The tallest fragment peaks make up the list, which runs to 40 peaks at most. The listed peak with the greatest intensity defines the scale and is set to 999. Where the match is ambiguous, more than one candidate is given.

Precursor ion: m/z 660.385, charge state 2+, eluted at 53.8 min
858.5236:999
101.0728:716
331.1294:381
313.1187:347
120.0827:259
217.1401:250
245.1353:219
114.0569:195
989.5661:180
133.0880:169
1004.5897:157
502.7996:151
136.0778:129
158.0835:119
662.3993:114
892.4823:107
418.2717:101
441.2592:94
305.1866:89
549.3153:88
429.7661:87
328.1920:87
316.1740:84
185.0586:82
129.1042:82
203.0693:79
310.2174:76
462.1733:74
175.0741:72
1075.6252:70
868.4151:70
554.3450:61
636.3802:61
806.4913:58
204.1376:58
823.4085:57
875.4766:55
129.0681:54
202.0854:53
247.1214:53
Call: MLAPTGIGVLYGK - highly likely
Modifications: none
Bonds covered: 5 of 12
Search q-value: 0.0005
Residues the ladder does not order: M1-L2, P4-T5, G6-I7, G8-Y11, G12-K13
Peak annotations: y1-18 129.1042 | Y immonium 136.0778 | y2 204.1376 | a2 217.1401 | b2 245.1353 | b3 316.1740 | y10^2 502.7996 | y6 636.3802 | y8 806.4913 | y10 1004.5897 | y11 1075.6252
Probable second peptide in the scan: DSQMPVLMLSAK (2+, m/z 660.34): b2 203.0693 | y3 305.1866 | b3 331.1294 | y4 418.2717 | b4 462.1733 | y5 549.3153 | y6 662.3993 | y8 858.5236 | y9 989.5661

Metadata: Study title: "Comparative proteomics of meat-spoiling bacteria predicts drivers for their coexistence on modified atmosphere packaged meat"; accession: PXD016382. Conditions of this sample: material: bacterial cells; medium: meat simulation medium; time: exponential growth phase. Proteolytic enzyme: trypsin. Instrument: Q Exactive HF-X, HCD.